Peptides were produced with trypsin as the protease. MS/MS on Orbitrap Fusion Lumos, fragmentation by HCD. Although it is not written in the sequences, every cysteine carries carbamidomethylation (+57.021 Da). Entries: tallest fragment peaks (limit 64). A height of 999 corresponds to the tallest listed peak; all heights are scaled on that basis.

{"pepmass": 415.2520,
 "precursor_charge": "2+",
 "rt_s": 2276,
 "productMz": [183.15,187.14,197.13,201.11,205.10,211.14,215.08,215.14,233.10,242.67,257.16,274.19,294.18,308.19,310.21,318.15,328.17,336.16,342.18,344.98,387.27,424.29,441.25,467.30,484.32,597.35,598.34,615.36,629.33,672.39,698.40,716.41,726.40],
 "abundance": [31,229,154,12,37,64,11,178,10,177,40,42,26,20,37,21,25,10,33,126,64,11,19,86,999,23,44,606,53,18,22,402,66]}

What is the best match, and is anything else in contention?
LTMPLVR
Match confidence: near certain
Other possibilities: none

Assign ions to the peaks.
274.19	y2 +VR
387.27	y3 +L
484.32	y4 +P
242.67	y4(2+)
615.36	y5 +M
308.19	y5(2+)
716.41	y6 +T
215.14	b2 +LT
257.16	y2-NH3
467.30	y4-NH3
598.34	y5-NH3
698.40	y6-H2O
197.13	b2-H2O
328.17	b3-H2O
187.14	a2
183.15	internal PL-CO
205.10	internal TM-CO
211.14	internal PL
215.08	internal TM-H2O
233.10	internal TM
310.21	internal PLV
342.18	internal MPL
441.25	internal MPLV

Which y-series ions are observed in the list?
y2, y3, y4, y5 and y6.